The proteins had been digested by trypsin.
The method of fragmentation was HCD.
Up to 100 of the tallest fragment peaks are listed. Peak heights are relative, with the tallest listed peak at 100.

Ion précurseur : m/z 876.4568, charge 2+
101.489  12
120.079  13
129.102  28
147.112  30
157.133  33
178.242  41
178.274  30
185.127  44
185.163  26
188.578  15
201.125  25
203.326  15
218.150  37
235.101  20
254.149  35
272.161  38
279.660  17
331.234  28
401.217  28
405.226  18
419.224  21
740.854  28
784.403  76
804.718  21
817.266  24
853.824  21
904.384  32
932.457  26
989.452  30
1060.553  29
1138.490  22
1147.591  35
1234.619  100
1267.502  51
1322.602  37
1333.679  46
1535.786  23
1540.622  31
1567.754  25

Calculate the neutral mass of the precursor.
1750.899 Da, calculated as (m/z − 1.00728) × 2.

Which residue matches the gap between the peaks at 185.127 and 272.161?
Here the gap is 87.034, a match for serine (S) with its residue mass of 87.032.

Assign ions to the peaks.
imm F: 120.079
y1-H2O: 129.102
y1: 147.112
a2: 157.133
b2: 185.127
y2-NH3: 201.125
y2: 218.150
b3-H2O: 254.149
b3: 272.161
y3: 331.234
b4-H2O: 401.217
b4: 419.224
y14^2+: 784.403
y8: 932.457
y9: 1060.553
y10: 1147.591
y11: 1234.619
b12: 1322.602
y12: 1333.679
y14: 1567.754

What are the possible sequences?
AISFVSSKEDEEVLAK
Certainty: almost certain